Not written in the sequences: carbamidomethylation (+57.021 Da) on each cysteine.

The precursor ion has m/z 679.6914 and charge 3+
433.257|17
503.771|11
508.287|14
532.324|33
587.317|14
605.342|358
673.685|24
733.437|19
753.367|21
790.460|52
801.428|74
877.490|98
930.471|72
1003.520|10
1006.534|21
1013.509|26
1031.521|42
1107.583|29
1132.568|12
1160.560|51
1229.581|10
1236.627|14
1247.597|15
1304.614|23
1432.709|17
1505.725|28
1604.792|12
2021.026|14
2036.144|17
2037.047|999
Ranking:
  IYRVPGDQ[+0.9840]TESGKPYIGR	99%
Modifications: deamidation on Q8; Theoretical neutral mass: 2036.0327 Da; Precursor error: +9.6 ppm; Explained intensity: 98%; Protein match: RHS repeat-associated core domain-containing protein (D1632_15395, A0A3M7L9P9); Measured neutral mass: 2036.052 Da; Residues whose order the peaks leave open: I1-R3, P5-D7, Y15-R18
Peak assignments: 2037.047 (precursor), 605.342 (y5), 877.490 (y8), 801.428 (b7), 930.471 (b8), 790.460 (y7), 1160.560 (b10), 1031.521 (b9), 532.324 (b4), 1107.583 (y10), 1505.725 (y14), 1013.509 (b9-H2O), 673.685 (precursor-H2O 3+), 1304.614 (b12), 1006.534 (y9), 753.367 (y14 2+), 733.437 (y6), 433.257 (b3), 1432.709 (b13), 1247.597 (b11), 1236.627 (y11), 508.287 (y4), 1132.568 (a10), 1604.792 (y15), 503.771 (y9 2+), 1229.581 (b11-H2O), 1003.520 (a9)

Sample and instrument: Organism of origin: Chryseobacterium nematophagum. Sample conditions: material: culture supernatant (secreted proteins); genotype: wild type; time: overnight culture; extract: TCA precipitation. The digest was prepared with trypsin. The instrument used was timsTOF HT.